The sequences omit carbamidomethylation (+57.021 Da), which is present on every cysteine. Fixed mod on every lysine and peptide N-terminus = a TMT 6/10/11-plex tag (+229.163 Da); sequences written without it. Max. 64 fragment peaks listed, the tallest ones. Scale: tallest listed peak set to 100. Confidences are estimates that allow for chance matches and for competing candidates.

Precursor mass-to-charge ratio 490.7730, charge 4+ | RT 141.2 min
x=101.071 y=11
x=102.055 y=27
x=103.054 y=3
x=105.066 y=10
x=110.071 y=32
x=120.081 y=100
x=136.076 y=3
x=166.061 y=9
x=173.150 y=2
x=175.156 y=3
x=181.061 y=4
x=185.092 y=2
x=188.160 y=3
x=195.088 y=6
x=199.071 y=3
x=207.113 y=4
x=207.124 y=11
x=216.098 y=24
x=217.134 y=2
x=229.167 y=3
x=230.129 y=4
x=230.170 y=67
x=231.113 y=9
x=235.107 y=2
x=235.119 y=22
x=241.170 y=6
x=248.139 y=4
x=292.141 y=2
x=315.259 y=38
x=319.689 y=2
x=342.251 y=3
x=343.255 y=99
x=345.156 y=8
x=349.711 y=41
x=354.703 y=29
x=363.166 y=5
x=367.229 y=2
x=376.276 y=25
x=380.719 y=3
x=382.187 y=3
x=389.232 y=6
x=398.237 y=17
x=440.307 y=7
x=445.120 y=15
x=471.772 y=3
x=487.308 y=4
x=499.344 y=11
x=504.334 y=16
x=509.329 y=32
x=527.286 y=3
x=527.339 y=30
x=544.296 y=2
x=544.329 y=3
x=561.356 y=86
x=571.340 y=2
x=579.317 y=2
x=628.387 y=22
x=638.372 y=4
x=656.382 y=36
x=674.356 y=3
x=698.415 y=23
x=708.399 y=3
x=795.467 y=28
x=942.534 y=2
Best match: LPSEFSQFPHGQK, probability 99%
Mass error: +0.5 ppm | Bond coverage: 11 of 12 | From protein: Semenogelin-1 (SEMG1, P04279) | Residues: 32-44
Identified fragments: 101.071 Q immonium | 102.055 E immonium | 110.071 H immonium | 120.081 F immonium | 185.092 int(PS) | 195.088 int(HG) | 207.113 int(FS-CO) | 207.124 int(PH-CO) | 216.098 int(SQ) | 230.170 tag ion | 235.107 int(FS) | 235.119 int(PH) | 292.141 int(PHG) | 315.259 a1 | 343.255 b1 | 345.156 int(FSQ-H2O) | 349.711 y4^2 | 363.166 int(FSQ) | 376.276 y1 | 382.187 int(FPH) | 398.237 y5^2 | 440.307 b2 | 471.772 y6^2 | 487.308 y2-NH3 | 499.344 a3 | 504.334 y2 | 509.329 b3-H2O | 527.286 y7-NH3^2 | 527.339 b3 | 544.329 y3-NH3 | 561.356 y3 | 579.317 y8^2 | 628.387 a4 | 638.372 b4-H2O | 656.382 b4 | 698.415 y4 | 795.467 y5 | 942.534 y6

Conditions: Organism(s): Homo sapiens. The sample: material: seminal plasma. Peptides were generated by digestion with trypsin. Instrument: LTQ Orbitrap Velos, HCD.